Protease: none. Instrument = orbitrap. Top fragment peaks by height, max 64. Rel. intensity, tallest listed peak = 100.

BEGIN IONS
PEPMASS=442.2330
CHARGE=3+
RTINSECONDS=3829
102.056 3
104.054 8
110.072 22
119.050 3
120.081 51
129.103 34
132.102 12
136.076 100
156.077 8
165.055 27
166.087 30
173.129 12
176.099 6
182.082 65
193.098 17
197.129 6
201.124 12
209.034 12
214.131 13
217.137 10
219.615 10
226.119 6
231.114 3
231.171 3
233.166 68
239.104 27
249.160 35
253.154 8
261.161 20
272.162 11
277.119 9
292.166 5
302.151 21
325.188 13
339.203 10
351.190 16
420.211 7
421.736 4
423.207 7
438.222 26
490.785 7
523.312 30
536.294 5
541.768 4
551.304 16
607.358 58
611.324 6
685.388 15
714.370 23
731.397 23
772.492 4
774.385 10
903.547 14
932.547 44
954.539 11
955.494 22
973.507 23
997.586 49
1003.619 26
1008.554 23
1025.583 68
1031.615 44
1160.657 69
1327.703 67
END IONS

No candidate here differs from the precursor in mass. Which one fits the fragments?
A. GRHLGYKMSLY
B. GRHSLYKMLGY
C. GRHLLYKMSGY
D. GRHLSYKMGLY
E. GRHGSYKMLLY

Choice B (GRHSLYKMLGY).

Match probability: 99%
Peak assignments: 182.08 (y1); 239.10 (y2); 611.32 (y5); 774.39 (y6); 214.13 (b2); 351.19 (b3); 176.10 (b3^2+); 438.22 (b4); 219.62 (b4^2+); 551.30 (b5); 714.37 (b6); 421.74 (b7^2+); 973.51 (b8); 420.21 (b4-H2O); 955.49 (b8-H2O); 523.31 (a5); 423.21 (int(YKM)); 536.29 (int(LYKM)); 104.05 (M immonium); 110.07 (H immonium); 136.08 (Y immonium)